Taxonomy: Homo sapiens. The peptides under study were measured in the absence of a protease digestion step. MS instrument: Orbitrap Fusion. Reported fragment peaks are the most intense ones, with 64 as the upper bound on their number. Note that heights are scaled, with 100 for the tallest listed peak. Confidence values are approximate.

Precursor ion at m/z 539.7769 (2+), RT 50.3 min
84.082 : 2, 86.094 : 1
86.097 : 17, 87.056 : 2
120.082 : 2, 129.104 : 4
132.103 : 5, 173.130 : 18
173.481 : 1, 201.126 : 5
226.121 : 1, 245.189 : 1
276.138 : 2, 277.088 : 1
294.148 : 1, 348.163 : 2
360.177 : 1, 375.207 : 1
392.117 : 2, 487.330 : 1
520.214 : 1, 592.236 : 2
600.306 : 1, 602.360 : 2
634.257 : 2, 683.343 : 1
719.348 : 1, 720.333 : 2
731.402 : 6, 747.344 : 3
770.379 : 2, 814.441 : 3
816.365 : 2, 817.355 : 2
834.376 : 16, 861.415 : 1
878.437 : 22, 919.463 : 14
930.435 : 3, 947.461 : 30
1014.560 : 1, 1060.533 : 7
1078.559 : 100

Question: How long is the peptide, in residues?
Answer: Peptide length = 9 residues.

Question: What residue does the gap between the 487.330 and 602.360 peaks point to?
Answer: The match is aspartate (D): gap 115.030, residue mass 115.027.

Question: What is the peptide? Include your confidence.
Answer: SLM(ox)EDKNLL (99%)

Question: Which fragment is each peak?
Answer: 132.103 y1; 245.189 y2; 487.330 y4; 602.360 y5; 731.402 y6; 878.437 y7; 201.126 b2; 348.163 b3; 592.236 b5; 720.333 b6; 834.376 b7; 947.461 b8; 814.441 y7-CH4SO; 861.415 y7-NH3; 770.379 b7-CH4SO; 816.365 b7-H2O; 817.355 b7-NH3; 930.435 b8-NH3; 173.130 a2; 919.463 a8; 1078.559 precursor; 277.088 internal-M(ox)E; 392.117 internal-M(ox)ED; 520.214 internal-M(ox)EDK; 84.082 immonium K-NH3; 86.097 immonium L/I; 87.056 immonium N

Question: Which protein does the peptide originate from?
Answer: Ryanodine receptor 2 (RYR2, Q92736), residues 307 to 315.

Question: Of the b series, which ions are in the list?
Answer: b2, b3, b5, b6, b7 and b8.